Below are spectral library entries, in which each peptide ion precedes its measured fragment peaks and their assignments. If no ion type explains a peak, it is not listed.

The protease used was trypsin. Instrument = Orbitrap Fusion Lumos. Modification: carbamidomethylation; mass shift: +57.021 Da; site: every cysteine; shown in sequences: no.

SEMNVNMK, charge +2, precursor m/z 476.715
102.055,6.15 "imm(E)"
104.053,15.56 "imm(M)"
129.102,10.33 "y_1-H2O+"
130.086,5.39 "y_1-NH3+"
147.113,15.41 "y_1+"
186.123,2.78 "int(NV-CO)"
189.087,100.00 "a_2+"
199.071,3.20 "b_2-H2O+"
214.118,12.33 "int(NV)"
217.082,60.69 "b_2+"
218.095,3.51 "int(MN-CO)"
246.090,18.98 "int(MN)"
260.142,1.97 "y_2-H2O+"
278.153,14.10 "y_2+"
328.162,8.53 "int(NVN)"
330.110,1.53 "b_3-H2O+"
345.158,8.81 "int(MNV)"
375.169,14.61 "y_3-NH3+"
392.195,35.82 "y_3+"
459.200,14.71 "int(MNVN)"
474.239,2.95 "y_4-NH3+"
491.263,20.48 "y_4+"
588.284,11.04 "y_5-NH3+"
605.307,45.70 "y_5+"
736.347,88.57 "y_6+"
847.380,7.59 "y_7-H2O+"
865.388,3.60 "y_7+"
Reliability: 99%